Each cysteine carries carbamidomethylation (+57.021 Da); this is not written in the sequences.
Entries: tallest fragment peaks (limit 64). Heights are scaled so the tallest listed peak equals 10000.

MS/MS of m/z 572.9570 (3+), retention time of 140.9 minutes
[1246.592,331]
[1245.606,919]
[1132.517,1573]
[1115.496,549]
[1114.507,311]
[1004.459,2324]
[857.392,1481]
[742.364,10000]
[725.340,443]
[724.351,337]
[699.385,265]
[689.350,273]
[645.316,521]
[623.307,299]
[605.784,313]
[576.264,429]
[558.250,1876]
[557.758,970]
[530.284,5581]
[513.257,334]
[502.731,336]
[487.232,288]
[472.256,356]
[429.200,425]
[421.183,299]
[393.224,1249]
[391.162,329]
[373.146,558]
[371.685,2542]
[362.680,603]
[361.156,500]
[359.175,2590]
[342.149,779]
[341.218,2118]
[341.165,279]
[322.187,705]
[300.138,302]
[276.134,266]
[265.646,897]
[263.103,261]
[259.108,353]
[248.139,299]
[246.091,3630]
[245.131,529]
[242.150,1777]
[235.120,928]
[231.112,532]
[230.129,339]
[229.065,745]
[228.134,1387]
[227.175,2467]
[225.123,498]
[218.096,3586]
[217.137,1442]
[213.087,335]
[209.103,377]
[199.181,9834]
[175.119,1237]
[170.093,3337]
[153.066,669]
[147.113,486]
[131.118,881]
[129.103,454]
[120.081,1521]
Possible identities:
* LINMLQFDPDHAFR, confident, 99%
Theoretical neutral mass: 1715.8454 Da
Precursor mass error: +2.2 ppm
Cleavages seen: 12 of 13
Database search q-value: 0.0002
Taxon: Caenorhabditis elegans
Measured neutral mass: 1715.849 Da
Marked peaks:
  175.119 y1
  322.187 y2
  393.224 y3
  530.284 y4
  265.646 y4++
  645.316 y5
  742.364 y6
  371.685 y6++
  857.392 y7
  429.200 y7++
  1004.459 y8
  502.731 y8++
  1132.517 y9
  1245.606 y10
  623.307 y10++
  227.175 b2
  341.218 b3
  472.256 b4
  513.257 y4-NH3
  724.351 y6-H2O
  725.340 y6-NH3
  362.680 y6-H2O++
  1114.507 y9-H2O
  1115.496 y9-NH3
  557.758 y9-H2O++
  558.250 y9-NH3++
  199.181 a2
  209.103 int(HA)
  213.087 int(DP)
  217.137 int(ML-CO)
  218.096 int(NM-CO)
  228.134 int(IN)
  242.150 int(LQ)
  245.131 int(ML)
  246.091 int(NM)
  248.139 int(QF-CO)
  263.103 int(FD)
  276.134 int(QF)
  359.175 int(INM)
  391.162 int(QFD)
  421.183 int(PDHA)
  487.232 int(NMLQ)
  120.081 imm. F

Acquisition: The study's record names Caenorhabditis elegans and Homo sapiens. The protease here was trypsin. The instrument in this experiment was Q Exactive HF; ions were fragmented by HCD.